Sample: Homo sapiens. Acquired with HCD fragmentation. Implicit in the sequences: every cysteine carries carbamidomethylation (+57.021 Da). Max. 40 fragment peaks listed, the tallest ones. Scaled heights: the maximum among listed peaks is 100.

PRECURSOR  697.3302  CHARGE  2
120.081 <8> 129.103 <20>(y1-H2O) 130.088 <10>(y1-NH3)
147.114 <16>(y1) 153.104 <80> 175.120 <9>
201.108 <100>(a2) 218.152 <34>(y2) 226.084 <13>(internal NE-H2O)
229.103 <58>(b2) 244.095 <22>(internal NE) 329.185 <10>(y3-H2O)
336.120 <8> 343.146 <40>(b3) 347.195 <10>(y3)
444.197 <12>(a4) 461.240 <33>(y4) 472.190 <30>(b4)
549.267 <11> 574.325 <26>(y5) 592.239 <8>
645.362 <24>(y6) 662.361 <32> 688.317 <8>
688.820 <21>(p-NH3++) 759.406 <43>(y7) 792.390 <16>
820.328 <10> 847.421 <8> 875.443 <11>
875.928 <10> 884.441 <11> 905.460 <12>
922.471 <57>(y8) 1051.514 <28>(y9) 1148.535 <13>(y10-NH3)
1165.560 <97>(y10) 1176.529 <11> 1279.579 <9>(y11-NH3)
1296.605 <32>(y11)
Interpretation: PMNEYNALNEAK (very high)
Precursor mass error: +8.2 ppm
Bond coverage: 11 of 11